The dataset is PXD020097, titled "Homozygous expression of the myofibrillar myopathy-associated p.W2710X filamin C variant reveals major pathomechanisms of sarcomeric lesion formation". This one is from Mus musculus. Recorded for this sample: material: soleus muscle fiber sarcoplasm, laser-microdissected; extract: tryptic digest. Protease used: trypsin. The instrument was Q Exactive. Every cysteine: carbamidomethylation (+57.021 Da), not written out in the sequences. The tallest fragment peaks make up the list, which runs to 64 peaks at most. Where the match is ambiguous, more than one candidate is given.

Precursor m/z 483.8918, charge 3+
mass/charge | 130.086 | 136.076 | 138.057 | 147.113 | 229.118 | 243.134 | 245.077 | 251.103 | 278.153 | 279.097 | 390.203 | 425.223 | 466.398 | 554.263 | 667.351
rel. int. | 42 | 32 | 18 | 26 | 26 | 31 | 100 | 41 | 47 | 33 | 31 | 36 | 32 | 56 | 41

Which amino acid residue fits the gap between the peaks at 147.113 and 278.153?
A gap of 131.040 fits methionine (M), residue mass 131.040.

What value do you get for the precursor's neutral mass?
1448.654 Da [(m/z − 1.00728) × 3].

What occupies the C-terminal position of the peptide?
It is lysine (K).

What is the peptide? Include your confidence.
IDYDEFLEFMK
Confidence: 99%

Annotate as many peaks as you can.
130.086 y1-NH3; 136.076 immonium Y; 147.113 y1; 229.118 b2; 243.134 int. LE; 245.077 int. DE; 251.103 int. DY-CO; 278.153 y2; 279.097 int. DY; 390.203 int. EFL; 425.223 y3; 554.263 y4; 667.351 y5

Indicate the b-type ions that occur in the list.
b2.

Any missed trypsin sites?
The peptide contains none.

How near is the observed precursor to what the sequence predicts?
The calculated m/z is 483.8917, so the error is +0.1 ppm.